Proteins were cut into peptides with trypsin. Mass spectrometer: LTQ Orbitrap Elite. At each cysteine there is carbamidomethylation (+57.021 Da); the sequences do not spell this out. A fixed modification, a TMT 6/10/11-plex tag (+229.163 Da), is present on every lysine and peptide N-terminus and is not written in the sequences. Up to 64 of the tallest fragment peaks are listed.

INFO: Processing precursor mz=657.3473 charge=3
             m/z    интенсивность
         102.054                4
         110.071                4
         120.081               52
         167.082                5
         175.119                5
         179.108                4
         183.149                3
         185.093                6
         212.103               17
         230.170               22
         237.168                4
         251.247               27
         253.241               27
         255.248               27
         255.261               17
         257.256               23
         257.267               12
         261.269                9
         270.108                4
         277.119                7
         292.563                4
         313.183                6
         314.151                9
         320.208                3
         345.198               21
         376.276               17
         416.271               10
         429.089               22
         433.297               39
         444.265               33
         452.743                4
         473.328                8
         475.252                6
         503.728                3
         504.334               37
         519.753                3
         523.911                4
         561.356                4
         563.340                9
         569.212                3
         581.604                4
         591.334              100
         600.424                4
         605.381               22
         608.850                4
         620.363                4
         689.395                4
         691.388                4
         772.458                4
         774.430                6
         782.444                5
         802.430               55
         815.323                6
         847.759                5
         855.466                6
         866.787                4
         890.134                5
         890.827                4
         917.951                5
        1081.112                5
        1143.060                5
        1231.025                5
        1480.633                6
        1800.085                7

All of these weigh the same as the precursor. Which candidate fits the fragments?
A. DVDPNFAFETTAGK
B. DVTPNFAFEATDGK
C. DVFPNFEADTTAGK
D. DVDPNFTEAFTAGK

Answer: C
A count of matched b and y ions gives 6 for A, 4 for B, 8 for C and 6 for D.

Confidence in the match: very high
Peak labels: y1 +K at 376.28, y2 +G at 433.30, y3 +A at 504.33, y4 +T at 605.38, b1 +D at 345.20, b2 +V at 444.27, b3 +F at 591.33, b5 +PN at 802.43, a2 at 416.27, a3 at 563.34, a5 at 774.43, PN internal at 212.10, FE internal at 277.12, Imm-E at 102.05, Imm-F at 120.08, cleaved tag at 230.17